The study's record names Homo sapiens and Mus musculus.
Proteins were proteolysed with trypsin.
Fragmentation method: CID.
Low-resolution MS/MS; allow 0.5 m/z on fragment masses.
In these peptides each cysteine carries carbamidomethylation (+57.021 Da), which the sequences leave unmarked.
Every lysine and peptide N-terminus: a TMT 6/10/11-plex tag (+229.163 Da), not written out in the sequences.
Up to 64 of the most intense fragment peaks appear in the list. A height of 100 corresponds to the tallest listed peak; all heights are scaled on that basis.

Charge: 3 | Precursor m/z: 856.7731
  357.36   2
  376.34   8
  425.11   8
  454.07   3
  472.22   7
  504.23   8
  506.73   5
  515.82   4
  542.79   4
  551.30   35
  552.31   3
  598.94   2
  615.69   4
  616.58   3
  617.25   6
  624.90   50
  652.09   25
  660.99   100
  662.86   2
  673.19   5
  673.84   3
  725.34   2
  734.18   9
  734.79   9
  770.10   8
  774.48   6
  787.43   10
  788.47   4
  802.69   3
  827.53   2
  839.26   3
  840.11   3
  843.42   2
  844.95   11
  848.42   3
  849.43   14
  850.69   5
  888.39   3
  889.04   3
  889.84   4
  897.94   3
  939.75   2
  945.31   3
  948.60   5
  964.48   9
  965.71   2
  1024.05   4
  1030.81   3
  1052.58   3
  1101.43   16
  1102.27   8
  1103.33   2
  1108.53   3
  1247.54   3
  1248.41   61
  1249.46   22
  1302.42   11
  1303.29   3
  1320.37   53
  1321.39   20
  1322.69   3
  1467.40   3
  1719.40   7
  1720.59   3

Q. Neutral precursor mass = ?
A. A neutral mass of 2567.297 Da follows from (m/z − 1.00728) × 3.

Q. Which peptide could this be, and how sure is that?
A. SNSVGIQDAFPDGSDPTFQK - 0.99

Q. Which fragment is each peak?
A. y1 = 376.34; y2 = 504.23; b9^2+ = 551.30; b10-18^2+ = 615.69; b4 = 617.25; b10^2+ = 624.90; y10-18^2+ or y10-17^2+ = 652.09; y10^2+ = 660.99; b11^2+ = 673.19; y11^2+ = 734.79; b6 = 787.43; b6 13C = 788.47; y13^2+ = 827.53; y5 = 849.43; y6 = 964.48; b18-18^2+ = 1024.05; b9 = 1101.43; b9 13C = 1102.27; y8 = 1108.53; b10 = 1248.41; b10 13C = 1249.46; y10-18 = 1302.42; y10-18 13C = 1303.29; y10 = 1320.37; y10 13C = 1321.39

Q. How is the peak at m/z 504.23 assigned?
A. The signal at m/z 504.23 is annotated y2: the last 2 residues (QK), charge 1+.

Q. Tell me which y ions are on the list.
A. y1, y2, y5, y6, y8, y10, y11 and y13.